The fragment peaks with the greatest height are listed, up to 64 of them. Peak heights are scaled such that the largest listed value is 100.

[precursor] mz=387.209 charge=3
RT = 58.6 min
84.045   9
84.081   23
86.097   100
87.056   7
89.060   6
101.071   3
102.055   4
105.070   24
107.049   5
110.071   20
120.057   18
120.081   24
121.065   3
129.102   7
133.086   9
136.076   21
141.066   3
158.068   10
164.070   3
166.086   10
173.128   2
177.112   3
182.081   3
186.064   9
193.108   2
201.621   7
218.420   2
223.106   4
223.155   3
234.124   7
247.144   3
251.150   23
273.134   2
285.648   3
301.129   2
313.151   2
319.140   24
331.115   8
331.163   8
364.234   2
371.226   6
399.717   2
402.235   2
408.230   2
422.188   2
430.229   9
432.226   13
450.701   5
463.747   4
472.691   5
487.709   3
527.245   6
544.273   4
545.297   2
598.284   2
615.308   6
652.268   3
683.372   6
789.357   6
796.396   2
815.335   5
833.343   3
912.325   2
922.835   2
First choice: KSDVNAIIHY
Chance of being right: 99%
Runners-up: nothing close
PTMs: none
Elemental formula: C52H82N14O16
Bond coverage: 7 of 9
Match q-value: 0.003
Protein: Antiviral innate immune response effector IFIT1 (IFIT1, P09914)
Neutral mass: 1158.605 Da
Stretches of unproven order: K1-D3
Peak assignments: y(1) +Y (182.08), y(2) +H (319.14), y(3) +I (432.23), b(3) +KSD (331.16), b(3)^2 (166.09), b(4) +V (430.23), b(5) +N (544.27), b(6) +A (615.31), y(1)-18 (164.07), y(2)-18 (301.13), y(8)-18^2 (463.75), b(3)-18 (313.15), b(5)-17 (527.25), b(6)-17 (598.28), a(4) (402.24), IH-28 internal (223.16), IH internal (251.15), IIH internal (364.23), Imm-K-17 (84.08), Imm-L/I (86.10), Imm-N (87.06), Imm-H (110.07), Imm-Y (136.08)

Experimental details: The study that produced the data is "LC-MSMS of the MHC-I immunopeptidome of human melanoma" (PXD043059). Sample from Homo sapiens. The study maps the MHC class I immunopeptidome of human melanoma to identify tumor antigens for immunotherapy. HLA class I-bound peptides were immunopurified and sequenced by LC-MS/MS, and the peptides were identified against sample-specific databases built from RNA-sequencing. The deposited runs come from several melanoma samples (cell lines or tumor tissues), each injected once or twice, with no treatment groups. Proteolytic digestion was not part of the sample preparation. The data come from orbitrap.